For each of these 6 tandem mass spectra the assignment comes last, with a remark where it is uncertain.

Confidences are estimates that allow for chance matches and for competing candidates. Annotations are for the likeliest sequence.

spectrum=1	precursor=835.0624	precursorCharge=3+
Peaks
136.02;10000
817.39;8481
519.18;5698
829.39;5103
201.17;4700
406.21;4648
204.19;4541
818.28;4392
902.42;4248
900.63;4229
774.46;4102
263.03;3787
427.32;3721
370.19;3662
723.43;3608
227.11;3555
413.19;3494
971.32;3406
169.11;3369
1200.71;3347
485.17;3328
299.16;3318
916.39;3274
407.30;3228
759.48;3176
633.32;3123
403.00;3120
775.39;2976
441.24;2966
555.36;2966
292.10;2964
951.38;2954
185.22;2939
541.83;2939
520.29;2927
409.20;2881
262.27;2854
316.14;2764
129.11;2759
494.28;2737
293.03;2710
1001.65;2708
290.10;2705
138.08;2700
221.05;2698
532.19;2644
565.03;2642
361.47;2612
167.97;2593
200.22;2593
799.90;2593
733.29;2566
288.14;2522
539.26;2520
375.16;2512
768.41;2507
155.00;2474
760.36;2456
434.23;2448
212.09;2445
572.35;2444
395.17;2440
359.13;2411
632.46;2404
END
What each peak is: no ion series assigned
Putative IDs: unassigned
Precursor neutral mass: 2502.165 Da

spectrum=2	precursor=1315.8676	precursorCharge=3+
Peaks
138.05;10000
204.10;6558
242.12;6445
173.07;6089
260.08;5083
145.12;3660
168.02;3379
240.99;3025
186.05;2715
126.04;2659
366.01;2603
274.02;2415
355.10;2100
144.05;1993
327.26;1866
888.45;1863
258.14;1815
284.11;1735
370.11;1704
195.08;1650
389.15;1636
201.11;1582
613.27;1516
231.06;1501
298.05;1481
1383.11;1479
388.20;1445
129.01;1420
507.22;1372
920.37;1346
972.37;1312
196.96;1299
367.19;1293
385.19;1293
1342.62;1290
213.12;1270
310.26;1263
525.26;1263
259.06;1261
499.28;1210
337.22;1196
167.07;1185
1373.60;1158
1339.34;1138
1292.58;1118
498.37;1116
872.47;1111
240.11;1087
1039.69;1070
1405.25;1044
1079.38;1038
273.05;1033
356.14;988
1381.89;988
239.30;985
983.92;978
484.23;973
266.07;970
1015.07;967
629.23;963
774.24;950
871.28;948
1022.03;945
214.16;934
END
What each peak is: no ion series assigned
Putative IDs: no reliable match
Precursor neutral mass: 3944.581 Da

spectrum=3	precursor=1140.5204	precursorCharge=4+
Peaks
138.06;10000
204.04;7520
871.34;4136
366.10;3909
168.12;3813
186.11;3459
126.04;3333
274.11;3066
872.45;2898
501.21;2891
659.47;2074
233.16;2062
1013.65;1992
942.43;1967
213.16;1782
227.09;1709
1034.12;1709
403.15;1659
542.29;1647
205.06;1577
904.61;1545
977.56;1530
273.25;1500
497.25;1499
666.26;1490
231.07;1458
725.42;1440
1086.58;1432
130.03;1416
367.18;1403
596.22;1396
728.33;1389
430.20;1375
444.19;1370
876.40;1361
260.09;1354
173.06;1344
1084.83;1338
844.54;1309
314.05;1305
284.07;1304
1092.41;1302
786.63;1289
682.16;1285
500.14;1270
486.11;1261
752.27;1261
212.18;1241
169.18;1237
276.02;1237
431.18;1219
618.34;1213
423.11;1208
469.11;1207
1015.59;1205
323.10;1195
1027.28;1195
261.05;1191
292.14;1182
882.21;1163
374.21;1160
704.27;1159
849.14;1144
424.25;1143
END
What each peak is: no ion series assigned
Putative IDs: unidentified
Precursor neutral mass: 4558.052 Da

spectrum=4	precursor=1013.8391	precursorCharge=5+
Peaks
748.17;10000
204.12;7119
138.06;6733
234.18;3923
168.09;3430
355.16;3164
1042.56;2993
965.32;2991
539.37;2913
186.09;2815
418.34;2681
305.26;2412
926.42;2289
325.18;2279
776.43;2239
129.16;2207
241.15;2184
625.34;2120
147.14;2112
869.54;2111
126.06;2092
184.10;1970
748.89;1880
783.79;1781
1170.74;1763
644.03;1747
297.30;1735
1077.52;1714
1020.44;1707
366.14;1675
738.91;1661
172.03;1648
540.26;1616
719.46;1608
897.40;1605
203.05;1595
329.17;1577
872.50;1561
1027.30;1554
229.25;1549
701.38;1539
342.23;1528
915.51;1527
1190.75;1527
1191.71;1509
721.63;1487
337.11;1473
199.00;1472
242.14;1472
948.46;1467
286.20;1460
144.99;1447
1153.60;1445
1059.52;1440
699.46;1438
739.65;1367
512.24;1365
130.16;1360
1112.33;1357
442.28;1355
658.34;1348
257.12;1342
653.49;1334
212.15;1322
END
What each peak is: no ion series assigned
Putative IDs: unassigned
Precursor neutral mass: 5064.159 Da

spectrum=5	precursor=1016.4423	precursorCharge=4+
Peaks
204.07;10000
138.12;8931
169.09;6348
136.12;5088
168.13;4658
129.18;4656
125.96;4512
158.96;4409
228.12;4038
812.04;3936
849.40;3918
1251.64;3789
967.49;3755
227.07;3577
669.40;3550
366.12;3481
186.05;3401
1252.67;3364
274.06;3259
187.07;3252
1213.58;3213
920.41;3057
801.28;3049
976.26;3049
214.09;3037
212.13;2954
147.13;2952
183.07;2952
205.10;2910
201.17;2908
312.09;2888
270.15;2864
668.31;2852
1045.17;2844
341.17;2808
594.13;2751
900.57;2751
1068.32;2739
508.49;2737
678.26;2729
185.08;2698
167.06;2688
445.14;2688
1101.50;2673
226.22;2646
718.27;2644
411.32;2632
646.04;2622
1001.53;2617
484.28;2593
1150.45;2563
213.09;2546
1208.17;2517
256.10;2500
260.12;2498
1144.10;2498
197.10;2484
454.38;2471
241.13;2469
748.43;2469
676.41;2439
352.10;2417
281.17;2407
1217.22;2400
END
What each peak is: no ion series assigned
Putative IDs: unknown
Precursor neutral mass: 4061.740 Da

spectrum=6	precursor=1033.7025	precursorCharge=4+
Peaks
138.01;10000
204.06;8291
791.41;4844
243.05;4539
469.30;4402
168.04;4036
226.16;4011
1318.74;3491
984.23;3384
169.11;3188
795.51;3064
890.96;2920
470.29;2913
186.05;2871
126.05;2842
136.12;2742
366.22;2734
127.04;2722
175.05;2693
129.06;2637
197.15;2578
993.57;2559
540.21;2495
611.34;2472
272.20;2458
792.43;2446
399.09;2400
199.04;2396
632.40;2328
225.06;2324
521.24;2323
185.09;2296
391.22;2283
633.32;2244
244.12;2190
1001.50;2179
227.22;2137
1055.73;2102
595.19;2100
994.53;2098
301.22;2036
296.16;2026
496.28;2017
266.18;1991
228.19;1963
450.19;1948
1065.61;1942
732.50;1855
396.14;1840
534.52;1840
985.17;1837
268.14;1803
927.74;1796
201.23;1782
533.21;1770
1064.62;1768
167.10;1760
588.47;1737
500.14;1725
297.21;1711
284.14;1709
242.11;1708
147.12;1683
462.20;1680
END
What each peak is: no ion series assigned
Putative IDs: no reliable match
Precursor neutral mass: 4130.781 Da

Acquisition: The sample under study is from Mus musculus. Instrument = Orbitrap Fusion Lumos. Fragments were measured at unit resolution, so match them within 0.5 m/z.